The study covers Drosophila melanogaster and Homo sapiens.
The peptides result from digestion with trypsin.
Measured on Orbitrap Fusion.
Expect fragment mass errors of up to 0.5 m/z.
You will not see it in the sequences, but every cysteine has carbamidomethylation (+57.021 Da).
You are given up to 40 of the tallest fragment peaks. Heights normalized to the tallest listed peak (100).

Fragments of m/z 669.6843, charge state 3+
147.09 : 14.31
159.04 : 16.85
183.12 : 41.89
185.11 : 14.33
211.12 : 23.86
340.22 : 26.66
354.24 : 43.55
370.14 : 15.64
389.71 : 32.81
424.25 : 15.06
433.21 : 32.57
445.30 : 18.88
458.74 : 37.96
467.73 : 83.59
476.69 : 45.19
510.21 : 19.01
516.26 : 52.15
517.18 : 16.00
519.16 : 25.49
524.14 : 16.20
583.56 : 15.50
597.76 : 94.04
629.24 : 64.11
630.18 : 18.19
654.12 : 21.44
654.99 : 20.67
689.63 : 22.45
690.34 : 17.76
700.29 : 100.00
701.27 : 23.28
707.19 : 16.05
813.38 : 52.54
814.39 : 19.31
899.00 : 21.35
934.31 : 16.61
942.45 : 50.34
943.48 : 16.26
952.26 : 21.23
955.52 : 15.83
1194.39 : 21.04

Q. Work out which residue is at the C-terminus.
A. Lysine, i.e. K.

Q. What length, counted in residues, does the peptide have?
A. It has 19 residues.

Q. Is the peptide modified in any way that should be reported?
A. No, none.

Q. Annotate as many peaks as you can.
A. 147.09: y1+ | 183.12: a2+ | 211.12: b2+ | 354.24: b6++ | 389.71: b7++ | 433.21: b8++ | 445.30: y4+ | 467.73: b9-H2O++ | 476.69: b9++ | 516.26: y5+ | 517.18: y5+ iso1 | 519.16: y10-H2O++ | 524.14: b10-H2O++ | 597.76: b11++ | 629.24: y6+ | 630.18: y6+ iso1 | 654.12: b12++ | 689.63: b13++ | 700.29: y7+ | 701.27: y7+ iso1 | 707.19: b6+ | 813.38: y8+ | 814.39: y8+ iso1 | 899.00: y17++ | 934.31: b9-H2O+ | 942.45: y9+ | 943.48: y9+ iso1 | 952.26: b9+ | 955.52: y18++ | 1194.39: b11+

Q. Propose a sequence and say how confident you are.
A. PLEDDHASSIELAIANALK
ID confidence: 99%

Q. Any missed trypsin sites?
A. No.